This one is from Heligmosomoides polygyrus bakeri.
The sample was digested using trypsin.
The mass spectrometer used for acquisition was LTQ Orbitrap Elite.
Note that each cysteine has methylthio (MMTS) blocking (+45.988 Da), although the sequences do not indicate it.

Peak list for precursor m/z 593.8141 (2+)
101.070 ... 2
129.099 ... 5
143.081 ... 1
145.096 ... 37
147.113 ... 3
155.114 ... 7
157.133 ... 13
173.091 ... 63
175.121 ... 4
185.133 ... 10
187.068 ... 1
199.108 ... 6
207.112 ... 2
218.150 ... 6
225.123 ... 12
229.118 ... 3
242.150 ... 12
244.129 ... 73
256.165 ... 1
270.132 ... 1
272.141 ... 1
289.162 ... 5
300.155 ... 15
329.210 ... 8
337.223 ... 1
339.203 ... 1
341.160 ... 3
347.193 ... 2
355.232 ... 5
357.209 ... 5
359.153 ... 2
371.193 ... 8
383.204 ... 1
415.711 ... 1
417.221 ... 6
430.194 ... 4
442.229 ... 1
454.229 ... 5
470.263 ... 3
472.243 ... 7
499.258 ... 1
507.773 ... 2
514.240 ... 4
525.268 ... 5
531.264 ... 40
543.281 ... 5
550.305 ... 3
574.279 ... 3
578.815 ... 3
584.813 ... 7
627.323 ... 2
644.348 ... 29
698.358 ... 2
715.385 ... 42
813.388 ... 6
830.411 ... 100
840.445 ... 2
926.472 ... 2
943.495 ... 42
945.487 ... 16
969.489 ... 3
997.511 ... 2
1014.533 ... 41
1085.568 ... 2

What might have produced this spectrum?
TAALDAINQNR - very strong, 99%

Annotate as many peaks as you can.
{"101.070": "Q immonium", "143.081": "int AA", "145.096": "a2", "173.091": "b2", "175.121": "y1", "229.118": "int LD", "244.129": "b3", "256.165": "int AAL", "289.162": "y2", "300.155": "int ALD", "339.203": "b4-18", "357.209": "b4", "371.193": "int AALD", "415.711": "y7(2+)", "417.221": "y3", "454.229": "b5-18", "472.243": "b5", "499.258": "y9-17(2+)", "507.773": "y9(2+)", "514.240": "y4-17", "525.268": "b6-18", "531.264": "y4", "543.281": "b6", "584.813": "precursor-18(2+)", "627.323": "y5-17", "644.348": "y5", "698.358": "y6-17", "715.385": "y6", "813.388": "y7-17", "830.411": "y7", "926.472": "y8-17", "943.495": "y8", "997.511": "y9-17", "1014.533": "y9", "1085.568": "y10"}

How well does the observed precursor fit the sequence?
Taking 593.8124 as the calculated m/z, the error equals +2.9 ppm.

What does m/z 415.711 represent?
m/z 415.711 is identified as y7(2+), representing the last 7 residues (DAINQNR), charge 2+.

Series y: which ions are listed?
y1, y2, y3, y4, y5, y6, y7, y8, y9 and y10.

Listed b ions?
b2, b3, b4, b5 and b6.